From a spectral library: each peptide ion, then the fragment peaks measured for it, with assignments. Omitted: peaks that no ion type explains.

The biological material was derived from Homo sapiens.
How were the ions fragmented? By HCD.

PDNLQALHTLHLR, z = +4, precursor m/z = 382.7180
101.072 12 immonium Q
110.072 100 immonium H
158.093 9 y1-NH3
175.120 47 y1
185.093 5 a2
197.130 22 int. TL-H2O
213.088 24 b2
213.136 8 y3^2
215.140 8 int. TL
223.157 4 int. LH-CO
228.135 4 int. NL
230.078 5 int. DN
239.115 9 int. HT
251.152 14 int. LH
259.491 8 y6^3
271.178 5 y2-NH3
288.205 42 y2
327.132 60 b3
352.202 5 int. LHT
379.727 50 y6-H2O^2
388.733 43 y6^2
412.224 19 a4
423.191 4 b4-NH3
425.265 22 y3
440.217 17 b4
471.789 9 y8-H2O^2
480.793 10 y8^2
535.817 9 y9-H2O^2
536.312 24 y9-NH3^2
639.396 53 y5
649.379 5 y11-H2O^2
776.458 17 y6
Posterior probability: 0.99

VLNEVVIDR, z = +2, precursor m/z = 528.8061
158.092 3 y1-NH3
175.119 40 y1
185.165 91 a2
199.144 2 int. VV
201.123 1 int. EV-CO
213.159 33 b2
216.098 8 int. NE-CO
226.081 7 int. NE-H2O
228.134 8 int. LN
229.118 2 int. EV
244.092 22 int. NE
273.118 5 y2-NH3
290.146 8 y2
325.150 2 int. NEV-H2O
327.202 10 b3
328.183 1 int. EVV
343.161 13 int. NEV
357.177 6 int. LNE
386.204 3 y3-NH3
403.229 21 y3
428.253 2 a4
439.217 4 b4-NH3
442.228 5 int. NEVV
456.243 6 b4
485.270 2 y4-NH3
502.298 57 y4
555.313 2 b5
601.366 47 y5
712.397 3 y6-H2O
730.408 25 y6
826.444 3 y7-H2O
827.427 13 y7-NH3
844.451 100 y7
940.513 3 y8-NH3
957.534 11 y8
Posterior probability: 0.99

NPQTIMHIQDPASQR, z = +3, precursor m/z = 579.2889
110.072 30 immonium H
175.119 12 y1
184.108 8 a2
195.076 10 b2-NH3
279.652 8 y5^2
390.208 9 y3
468.245 4 b8^2
526.268 14 y9^2
541.276 25 y5-NH3
558.299 100 y5
591.787 16 y10^2
698.856 20 y12^2
754.375 16 y13-NH3^2
801.384 32 y7
914.465 18 y8
Posterior probability: 0.99

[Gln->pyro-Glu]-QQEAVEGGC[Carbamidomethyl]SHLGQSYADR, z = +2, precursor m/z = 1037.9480
143.118 4 int. AV-CO
171.113 4 int. AV
175.119 31 y1
201.087 4 int. EA
212.103 7 a2
240.098 59 b2
273.119 4 y2-NH3
290.146 6 y2
300.155 4 int. EAV
341.146 9 a3
352.114 11 b3-NH3
361.183 10 y3
369.140 100 b3
412.182 4 a4
422.168 5 b4-H2O
423.151 5 b4-NH3
440.178 84 b4
511.251 5 a5
523.754 6 y9^2
524.246 9 y4
539.246 19 b5
611.279 20 y5
647.285 4 y11^2
668.289 4 b6
675.797 5 y12^2
704.308 19 y13^2
739.338 10 y6
759.823 6 y14-H2O^2
768.829 14 y14^2
779.331 3 y7-NH3
796.358 75 y7
818.363 7 y15^2
853.881 4 y16^2
854.383 5 y16^2 iso1
909.444 39 y8
1029.436 6 prec-NH3^2
1046.502 22 y9
1133.534 20 y10
1138.460 9 a11
1148.442 5 b11-H2O
1166.454 10 b11
1251.543 3 a12
1279.537 5 b12
1293.565 10 y11
1336.559 4 b13
1350.586 15 y12
1390.583 5 y13-NH3
1407.608 56 y13
1518.640 10 y14-H2O
1519.636 12 y14-NH3
1536.650 57 y14
1635.719 15 y15
1706.755 5 y16
Posterior probability: 0.99